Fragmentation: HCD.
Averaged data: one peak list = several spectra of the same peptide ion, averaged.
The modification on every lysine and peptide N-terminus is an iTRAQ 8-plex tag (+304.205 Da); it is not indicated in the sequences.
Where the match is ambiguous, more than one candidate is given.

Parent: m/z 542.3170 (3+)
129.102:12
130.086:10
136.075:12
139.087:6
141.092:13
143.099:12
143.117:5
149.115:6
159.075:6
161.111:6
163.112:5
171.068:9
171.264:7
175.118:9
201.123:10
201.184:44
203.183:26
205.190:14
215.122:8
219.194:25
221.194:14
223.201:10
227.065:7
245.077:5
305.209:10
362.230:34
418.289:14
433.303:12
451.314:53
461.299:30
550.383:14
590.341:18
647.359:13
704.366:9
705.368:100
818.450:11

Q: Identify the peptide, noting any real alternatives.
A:
  GVEDLADAVK (0.99)

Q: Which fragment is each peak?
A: {"227.065": "int(ED-18)", "245.077": "int(ED)", "305.209": "tag ion", "362.230": "b1", "433.303": "a2", "451.314": "y1", "461.299": "b2", "550.383": "y2", "590.341": "b3", "705.368": "b4", "818.450": "b5"}

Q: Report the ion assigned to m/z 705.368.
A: m/z 705.368, ion b4, the first 4 residues (GVED), charge 1+.

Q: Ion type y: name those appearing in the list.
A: y1 and y2.

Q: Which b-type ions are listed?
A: b1, b2, b3, b4 and b5.

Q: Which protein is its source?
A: Chaperonin CPN60, mitochondrial (CPN60, P29197), residues 49 to 58 (not unique: other genes encoding it, 1).